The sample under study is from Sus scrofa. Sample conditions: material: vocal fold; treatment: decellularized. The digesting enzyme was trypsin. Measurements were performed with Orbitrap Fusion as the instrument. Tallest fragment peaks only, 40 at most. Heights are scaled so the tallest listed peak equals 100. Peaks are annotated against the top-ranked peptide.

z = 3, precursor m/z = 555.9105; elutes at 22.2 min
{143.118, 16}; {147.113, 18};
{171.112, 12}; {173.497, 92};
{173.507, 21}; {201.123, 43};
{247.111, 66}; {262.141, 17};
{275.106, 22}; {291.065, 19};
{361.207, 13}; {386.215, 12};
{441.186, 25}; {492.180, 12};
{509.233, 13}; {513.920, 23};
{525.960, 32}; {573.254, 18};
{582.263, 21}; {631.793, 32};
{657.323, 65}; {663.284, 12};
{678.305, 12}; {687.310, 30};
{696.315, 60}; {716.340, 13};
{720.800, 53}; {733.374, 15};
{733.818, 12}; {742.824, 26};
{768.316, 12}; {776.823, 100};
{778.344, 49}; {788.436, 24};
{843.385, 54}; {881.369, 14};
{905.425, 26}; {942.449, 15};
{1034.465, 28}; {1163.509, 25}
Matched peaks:
147.113: y_1+
262.141: y_2+
361.207: y_3+
733.374: y_6+
905.425: y_8+
1034.465: y_9+
1163.509: y_10+
582.263: y_10++
631.793: y_11++
696.315: y_12++
776.823: y_13++
275.106: b_2+
573.254: y_10-H2O++
687.310: y_12-H2O++
768.316: y_13-NH3++
247.111: a_2+
291.065: internal C(cm)E
Likeliest peptide: LC(cm)EVEEGDKEDVDK
Reliability: 0.99
Modifications: carboxymethylation on C2
Monoisotopic mass: 1664.7087 Da
Precursor neutral mass: 1664.710 Da
Residues whose order the peaks leave open: G7-D8, K9-D11